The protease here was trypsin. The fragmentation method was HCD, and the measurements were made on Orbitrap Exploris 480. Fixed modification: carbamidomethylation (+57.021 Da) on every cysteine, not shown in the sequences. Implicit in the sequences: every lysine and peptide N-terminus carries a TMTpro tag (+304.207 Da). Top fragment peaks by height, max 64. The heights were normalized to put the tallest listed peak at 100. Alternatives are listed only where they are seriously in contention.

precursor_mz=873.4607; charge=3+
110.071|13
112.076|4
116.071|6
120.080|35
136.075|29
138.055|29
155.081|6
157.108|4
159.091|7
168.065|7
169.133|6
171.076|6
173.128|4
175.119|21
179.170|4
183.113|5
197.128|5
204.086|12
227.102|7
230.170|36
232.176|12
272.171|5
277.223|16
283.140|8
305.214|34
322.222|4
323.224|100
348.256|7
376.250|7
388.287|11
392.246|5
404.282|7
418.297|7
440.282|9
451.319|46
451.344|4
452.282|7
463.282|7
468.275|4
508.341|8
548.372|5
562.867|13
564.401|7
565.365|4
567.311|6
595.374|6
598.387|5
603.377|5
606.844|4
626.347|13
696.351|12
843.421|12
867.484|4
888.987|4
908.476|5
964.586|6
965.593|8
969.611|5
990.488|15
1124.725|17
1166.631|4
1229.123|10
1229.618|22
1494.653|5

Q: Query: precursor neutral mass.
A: Using (m/z − 1.00728) × 3, the mass is 2617.360 Da.

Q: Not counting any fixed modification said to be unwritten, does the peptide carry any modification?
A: No, none to report.

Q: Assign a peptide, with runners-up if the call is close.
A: FDEFFSEGCAPGSKK [0.99]

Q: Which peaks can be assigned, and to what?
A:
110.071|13 [?]
112.076|4 [?]
116.071|6 [?]
120.080|35 [immonium F]
136.075|29 [?]
138.055|29 [?]
155.081|6 [?]
157.108|4 [?]
159.091|7 [?]
168.065|7 [?]
169.133|6 [?]
171.076|6 [?]
173.128|4 [?]
175.119|21 [?]
179.170|4 [?]
183.113|5 [?]
197.128|5 [?]
204.086|12 [?]
227.102|7 [?]
230.170|36 [?]
232.176|12 [?]
272.171|5 [?]
277.223|16 [?]
283.140|8 [?]
305.214|34 [tag ion]
322.222|4 [?]
323.224|100 [?]
348.256|7 [?]
376.250|7 [?]
388.287|11 [?]
392.246|5 [?]
404.282|7 [?]
418.297|7 [?]
440.282|9 [?]
451.319|46 [y1]
451.344|4 [?]
452.282|7 [b1]
463.282|7 [?]
468.275|4 [?]
508.341|8 [?]
548.372|5 [?]
562.867|13 [y5^2]
564.401|7 [?]
565.365|4 [?]
567.311|6 [b2]
595.374|6 [?]
598.387|5 [y6^2]
603.377|5 [?]
606.844|4 [?]
626.347|13 [?]
696.351|12 [b3]
843.421|12 [b4]
867.484|4 [?]
888.987|4 [?]
908.476|5 [?]
964.586|6 [?]
965.593|8 [?]
969.611|5 [?]
990.488|15 [b5]
1124.725|17 [y5]
1166.631|4 [?]
1229.123|10 [?]
1229.618|22 [?]
1494.653|5 [b10]

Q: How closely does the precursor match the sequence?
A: theoretical_mz=873.4629; error=-2.5 ppm.

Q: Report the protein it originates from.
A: Serotransferrin (TF, P02787), residues 495 to 509.

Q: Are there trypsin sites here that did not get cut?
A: The chain stayed uncut after K14, which makes 1.